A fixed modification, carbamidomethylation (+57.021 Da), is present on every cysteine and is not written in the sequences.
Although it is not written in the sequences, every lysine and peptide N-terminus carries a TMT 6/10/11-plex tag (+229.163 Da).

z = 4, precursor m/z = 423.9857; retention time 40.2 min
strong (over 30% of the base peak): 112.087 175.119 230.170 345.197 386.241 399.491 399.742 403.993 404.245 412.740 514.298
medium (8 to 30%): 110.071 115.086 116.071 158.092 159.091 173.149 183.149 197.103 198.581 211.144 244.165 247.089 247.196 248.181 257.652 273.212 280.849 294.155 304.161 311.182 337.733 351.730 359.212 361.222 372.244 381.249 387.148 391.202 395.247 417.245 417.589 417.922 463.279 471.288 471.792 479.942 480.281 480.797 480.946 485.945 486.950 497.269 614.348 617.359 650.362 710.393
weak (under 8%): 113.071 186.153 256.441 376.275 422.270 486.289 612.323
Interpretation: DKS(ph)PGRPLER
Est. probability: 0.99
Also possible: none
PTMs: phosphorylation on S3; Elemental formula: C64[13C]8H124N19[15N]2O23P; Calculated monoisotopic mass: 1691.9126 Da; Precursor error: +0.7 ppm; Cleavages seen: 7 of 9; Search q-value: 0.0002; Protein match: Citron Rho-interacting kinase (CIT, O14578); Protein positions: 1969-1978; Precursor neutral mass: 1691.914 Da
Interpreted peaks: Imm-R-NH3 at 112.087, y1-NH3 at 158.092, y1 at 175.119, tag ion at 230.170, y4++ at 257.652, y2 at 304.161, internal-PGR at 311.182, b1 at 345.197, b2++ at 351.730, b3-H3PO4++ at 386.241, prec-H3PO4++++ at 399.491, prec-H3PO4++++ M+1 at 399.742, y7++ at 412.740, y3 at 417.245, b5-H3PO4++ at 463.279, y4-NH3 at 497.269, y4 at 514.298, internal-PGRPLE at 650.362, y6-NH3 at 710.393

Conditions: organism=Homo sapiens. Protease for the digest: trypsin. Source instrument: Q Exactive.